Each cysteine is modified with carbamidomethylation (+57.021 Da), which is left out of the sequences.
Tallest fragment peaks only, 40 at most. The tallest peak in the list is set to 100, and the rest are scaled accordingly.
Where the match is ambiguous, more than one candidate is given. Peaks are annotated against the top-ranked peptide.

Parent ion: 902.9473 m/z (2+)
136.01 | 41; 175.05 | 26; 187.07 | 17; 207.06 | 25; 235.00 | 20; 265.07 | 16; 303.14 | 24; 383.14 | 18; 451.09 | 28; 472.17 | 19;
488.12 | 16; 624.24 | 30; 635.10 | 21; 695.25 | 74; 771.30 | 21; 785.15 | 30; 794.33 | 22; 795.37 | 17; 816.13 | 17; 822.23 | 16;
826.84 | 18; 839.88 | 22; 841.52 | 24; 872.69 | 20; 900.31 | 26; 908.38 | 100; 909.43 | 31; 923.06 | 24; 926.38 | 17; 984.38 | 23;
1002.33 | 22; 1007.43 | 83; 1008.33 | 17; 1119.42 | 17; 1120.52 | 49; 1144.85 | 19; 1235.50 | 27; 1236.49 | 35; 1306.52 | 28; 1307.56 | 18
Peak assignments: y1 +R 175.05; y6 624.24; y7 +A 695.25; y8 +V 794.33; y9 +N 908.38; y10 +V 1007.43; y11 +L 1120.52; y12 +D 1235.50; y13 +A 1306.52; b2 +AY 235.00; a2 207.06; Imm-Y 136.01; y9 isotope 909.43; y10 isotope 1008.33; y13 isotope 1307.56
Candidate peptides:
1) AYYTADLVNVAGFTGSR, confident
PTMs: none
Chemical formula: C81H121N21O26
Mass error: +0.5 ppm
Explained intensity: 53%
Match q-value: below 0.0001
Observed mass: 1803.880 Da
Stretches of unproven order: A1-Y2, Y3-T4, G12-S16

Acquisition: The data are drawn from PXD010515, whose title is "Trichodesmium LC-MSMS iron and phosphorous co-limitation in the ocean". The sample was taken from Trichodesmium erythraeum IMS101. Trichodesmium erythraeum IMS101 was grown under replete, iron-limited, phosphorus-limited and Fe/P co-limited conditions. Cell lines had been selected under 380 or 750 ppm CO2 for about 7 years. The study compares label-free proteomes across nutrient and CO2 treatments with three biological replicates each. Conditions of this sample: strain: IMS101. Proteolysis: trypsin. Instrument used: Orbitrap Fusion. Fragment tolerance: 0.5 m/z.